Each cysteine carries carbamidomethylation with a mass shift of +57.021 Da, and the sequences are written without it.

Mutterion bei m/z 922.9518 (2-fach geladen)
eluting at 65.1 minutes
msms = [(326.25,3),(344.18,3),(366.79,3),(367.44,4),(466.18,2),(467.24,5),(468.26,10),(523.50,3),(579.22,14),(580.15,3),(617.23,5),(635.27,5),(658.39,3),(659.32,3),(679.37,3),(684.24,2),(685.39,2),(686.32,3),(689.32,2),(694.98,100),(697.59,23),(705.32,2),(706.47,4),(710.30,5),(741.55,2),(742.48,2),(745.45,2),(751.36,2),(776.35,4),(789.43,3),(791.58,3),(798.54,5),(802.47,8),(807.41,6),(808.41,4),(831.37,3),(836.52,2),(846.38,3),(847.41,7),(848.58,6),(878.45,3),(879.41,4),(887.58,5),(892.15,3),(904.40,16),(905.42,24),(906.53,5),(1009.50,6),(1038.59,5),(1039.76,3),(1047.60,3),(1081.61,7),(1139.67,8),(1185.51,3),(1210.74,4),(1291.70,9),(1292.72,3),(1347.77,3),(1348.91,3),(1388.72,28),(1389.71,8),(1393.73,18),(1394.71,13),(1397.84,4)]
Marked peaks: y12(2+) 694.98, y12 1388.72, y11 1291.70, y12 13C 1389.71, y8 1009.50, y5 617.23, y7 846.38, y11 13C 1292.72, b3 344.18, b3-18 326.25, y6 745.45, b8 836.52
Possible peptides:
* EVDLPPGQYTQAELER [firm]
Molecular formula: C80H125N21O29
Precursor mass error: -3.3 ppm
Explained intensity: 38%
Cleavages seen: 7 of 15
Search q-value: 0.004
Observed mass: 1843.889 Da
Order taken from the database: E1-D3, P6-Q8, A12-R16

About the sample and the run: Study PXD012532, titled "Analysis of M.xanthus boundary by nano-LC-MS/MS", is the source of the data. The biological material was derived from Myxococcus xanthus DK 1622. The proteins were cleaved with trypsin. The instrument was LTQ Orbitrap Velos, and the fragmentation method was CID. Expect fragment mass errors of up to 0.5 m/z.